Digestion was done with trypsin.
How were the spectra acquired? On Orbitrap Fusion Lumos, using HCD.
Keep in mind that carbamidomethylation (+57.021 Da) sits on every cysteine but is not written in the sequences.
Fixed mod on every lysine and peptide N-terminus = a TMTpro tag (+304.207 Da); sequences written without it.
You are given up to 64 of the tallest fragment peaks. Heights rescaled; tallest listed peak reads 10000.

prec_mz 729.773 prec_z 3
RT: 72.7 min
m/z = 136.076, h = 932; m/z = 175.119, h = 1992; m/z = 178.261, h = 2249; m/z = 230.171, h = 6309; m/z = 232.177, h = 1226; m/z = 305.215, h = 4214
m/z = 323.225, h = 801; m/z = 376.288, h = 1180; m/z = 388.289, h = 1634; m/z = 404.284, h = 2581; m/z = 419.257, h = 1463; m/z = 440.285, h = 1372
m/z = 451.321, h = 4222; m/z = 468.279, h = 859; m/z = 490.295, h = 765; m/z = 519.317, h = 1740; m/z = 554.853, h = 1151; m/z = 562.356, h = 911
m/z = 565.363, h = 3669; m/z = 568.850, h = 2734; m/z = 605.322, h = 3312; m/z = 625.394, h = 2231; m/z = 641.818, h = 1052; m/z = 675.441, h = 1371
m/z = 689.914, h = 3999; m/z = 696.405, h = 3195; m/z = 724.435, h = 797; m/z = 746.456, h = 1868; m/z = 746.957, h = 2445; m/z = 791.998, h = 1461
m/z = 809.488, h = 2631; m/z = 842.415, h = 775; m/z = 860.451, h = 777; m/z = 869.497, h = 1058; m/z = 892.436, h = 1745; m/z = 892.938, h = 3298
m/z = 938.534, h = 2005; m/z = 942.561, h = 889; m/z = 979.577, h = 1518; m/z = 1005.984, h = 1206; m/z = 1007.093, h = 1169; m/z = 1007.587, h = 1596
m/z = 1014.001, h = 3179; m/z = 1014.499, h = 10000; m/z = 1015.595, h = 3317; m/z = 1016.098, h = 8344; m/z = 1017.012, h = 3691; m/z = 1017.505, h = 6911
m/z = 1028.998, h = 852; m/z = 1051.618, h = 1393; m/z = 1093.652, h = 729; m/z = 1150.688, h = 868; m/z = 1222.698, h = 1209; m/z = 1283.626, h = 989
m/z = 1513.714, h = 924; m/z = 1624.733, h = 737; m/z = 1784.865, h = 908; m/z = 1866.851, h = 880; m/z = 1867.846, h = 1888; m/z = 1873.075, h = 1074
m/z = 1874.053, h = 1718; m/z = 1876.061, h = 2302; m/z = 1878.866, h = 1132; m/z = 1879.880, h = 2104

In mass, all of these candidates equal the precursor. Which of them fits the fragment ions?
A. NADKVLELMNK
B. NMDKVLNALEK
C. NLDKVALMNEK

Answer: A, NADKVLELMNK.

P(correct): 0.99
Peak labels:
y_1 451.321
y_2 565.363
y_3 696.405
y_4 809.488
y_5 938.534
y_6 1051.618
y_7 1150.688
y_8^2 791.998
b_1 419.257
b_2 490.295
b_3 605.322
b_4^2 519.317
b_5^2 568.850
b_6^2 625.394
b_7^2 689.914
b_8^2 746.456
intact tag 305.215
b_8^2 M+1 746.957